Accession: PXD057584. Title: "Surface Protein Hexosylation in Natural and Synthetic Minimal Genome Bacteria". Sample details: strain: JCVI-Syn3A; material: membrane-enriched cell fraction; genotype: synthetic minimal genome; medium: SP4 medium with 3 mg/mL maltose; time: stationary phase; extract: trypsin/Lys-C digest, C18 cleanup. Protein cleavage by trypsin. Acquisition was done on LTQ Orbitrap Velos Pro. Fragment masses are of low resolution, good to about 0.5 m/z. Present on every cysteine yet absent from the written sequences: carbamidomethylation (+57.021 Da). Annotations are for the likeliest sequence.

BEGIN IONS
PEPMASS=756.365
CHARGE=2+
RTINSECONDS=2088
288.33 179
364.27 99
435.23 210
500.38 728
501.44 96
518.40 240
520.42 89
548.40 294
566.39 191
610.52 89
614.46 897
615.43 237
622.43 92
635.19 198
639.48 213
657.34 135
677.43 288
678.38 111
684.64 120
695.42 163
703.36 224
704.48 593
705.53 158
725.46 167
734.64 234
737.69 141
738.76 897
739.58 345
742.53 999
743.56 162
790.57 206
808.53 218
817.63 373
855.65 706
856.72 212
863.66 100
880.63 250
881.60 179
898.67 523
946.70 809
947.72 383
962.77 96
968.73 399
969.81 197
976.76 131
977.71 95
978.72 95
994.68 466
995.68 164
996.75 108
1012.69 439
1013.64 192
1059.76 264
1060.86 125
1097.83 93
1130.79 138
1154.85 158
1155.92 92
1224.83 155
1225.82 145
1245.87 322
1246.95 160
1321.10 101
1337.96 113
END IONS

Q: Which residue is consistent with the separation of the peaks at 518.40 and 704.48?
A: The peaks are 186.08 apart, matching tryptophan (W) with residue mass 186.08.

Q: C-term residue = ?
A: Residue: arginine (R).

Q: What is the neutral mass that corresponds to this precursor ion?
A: (m/z − 1.00728) × 2 = 1510.715 Da.

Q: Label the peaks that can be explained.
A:
ion	m/z
b3-H2O	364.27
y4	518.40
b5-H2O	548.40
b5	566.39
b6-H2O	677.43
b6-H2O isotope	678.38
b6	695.42
y5	704.48
y5 isotope	705.53
b7-H2O	790.57
b7	808.53
y6	817.63
y7	946.70
y7 isotope	947.72
b8	994.68
b8 isotope	995.68
y8	1059.76
y8 isotope	1060.86
y9	1130.79
y10	1245.87
y10 isotope	1246.95

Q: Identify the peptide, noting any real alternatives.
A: EHDAIEIWNTQR
Assignment confidence: confident

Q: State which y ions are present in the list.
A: y4, y5, y6, y7, y8, y9 and y10.